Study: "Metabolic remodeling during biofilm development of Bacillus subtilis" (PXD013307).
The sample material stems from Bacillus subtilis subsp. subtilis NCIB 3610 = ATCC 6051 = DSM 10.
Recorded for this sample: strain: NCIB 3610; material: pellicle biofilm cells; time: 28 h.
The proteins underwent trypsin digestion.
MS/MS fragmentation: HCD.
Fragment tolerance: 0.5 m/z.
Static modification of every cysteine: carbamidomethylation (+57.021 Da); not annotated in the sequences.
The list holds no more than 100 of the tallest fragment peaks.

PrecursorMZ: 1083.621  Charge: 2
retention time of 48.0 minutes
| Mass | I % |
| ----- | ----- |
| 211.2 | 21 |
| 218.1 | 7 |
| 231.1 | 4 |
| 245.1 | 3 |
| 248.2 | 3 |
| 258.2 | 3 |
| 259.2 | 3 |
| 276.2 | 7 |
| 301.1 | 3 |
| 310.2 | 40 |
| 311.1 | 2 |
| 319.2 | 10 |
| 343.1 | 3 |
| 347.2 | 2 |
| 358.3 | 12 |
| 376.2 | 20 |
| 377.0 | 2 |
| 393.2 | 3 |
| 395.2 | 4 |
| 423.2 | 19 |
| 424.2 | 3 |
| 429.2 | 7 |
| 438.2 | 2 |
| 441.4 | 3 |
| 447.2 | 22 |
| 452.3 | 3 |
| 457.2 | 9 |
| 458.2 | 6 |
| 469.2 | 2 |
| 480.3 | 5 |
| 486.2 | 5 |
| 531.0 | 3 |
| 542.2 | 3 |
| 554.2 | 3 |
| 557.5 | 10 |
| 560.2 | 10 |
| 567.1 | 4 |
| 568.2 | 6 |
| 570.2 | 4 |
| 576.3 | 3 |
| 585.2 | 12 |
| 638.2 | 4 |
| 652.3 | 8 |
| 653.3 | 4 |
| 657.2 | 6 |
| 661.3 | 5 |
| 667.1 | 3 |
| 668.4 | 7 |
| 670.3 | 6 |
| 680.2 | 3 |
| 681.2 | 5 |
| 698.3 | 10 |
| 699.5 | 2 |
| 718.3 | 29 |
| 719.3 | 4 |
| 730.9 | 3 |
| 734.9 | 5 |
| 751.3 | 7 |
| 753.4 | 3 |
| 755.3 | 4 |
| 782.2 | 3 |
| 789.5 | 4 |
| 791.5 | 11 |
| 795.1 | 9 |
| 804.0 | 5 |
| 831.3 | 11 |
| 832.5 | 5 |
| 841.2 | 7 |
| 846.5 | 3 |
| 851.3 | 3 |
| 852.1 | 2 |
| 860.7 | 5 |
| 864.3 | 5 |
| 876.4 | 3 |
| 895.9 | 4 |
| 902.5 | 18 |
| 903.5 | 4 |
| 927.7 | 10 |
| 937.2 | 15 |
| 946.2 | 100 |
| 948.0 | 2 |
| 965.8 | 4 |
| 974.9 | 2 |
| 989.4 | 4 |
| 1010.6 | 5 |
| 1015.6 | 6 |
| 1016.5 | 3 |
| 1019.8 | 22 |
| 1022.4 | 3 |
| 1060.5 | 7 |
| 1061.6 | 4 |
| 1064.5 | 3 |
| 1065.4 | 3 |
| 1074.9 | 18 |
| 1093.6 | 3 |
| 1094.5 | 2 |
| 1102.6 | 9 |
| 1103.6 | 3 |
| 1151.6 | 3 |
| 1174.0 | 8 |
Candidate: KFPLVLGGDHSIAIGTLAGTAK
Conf.: near certain, 99%
Modifications: none | Chemical formula: C99H164N26O28 | Monoisotopic mass: 2165.2208 Da | Matched intensity: 53% | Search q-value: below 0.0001 | From protein: Arginase (rocF, P39138) | Protein positions: 88-109 | Taxon: Bacillus subtilis | Measured neutral mass: 2165.227 Da
Fragment assignments:
946.2  y_20++
718.3  y_8
1019.8  y_21++
447.2  y_5
376.2  y_4
902.5  y_10
937.2  y_20-H2O++
585.2  b_5
831.3  y_9
791.5  y_17++
319.2  y_3
927.7  b_9
560.2  y_6
698.3  b_6
1102.6  y_12
276.2  b_2
218.1  y_2
568.2  b_5-NH3
1015.6  y_11
670.3  a_6
661.3  y_7
832.5  y_9 13C
486.2  b_4
681.2  b_6-NH3
755.3  b_7
719.3  y_8 13C
903.5  y_10 13C
1151.6  b_11
258.2  b_2-H2O
1064.5  b_10
542.2  y_6-H2O
1016.5  y_11 13C
1103.6  y_12 13C
301.1  y_3-H2O
377.0  y_4 13C
699.5  b_6 13C
469.2  b_4-NH3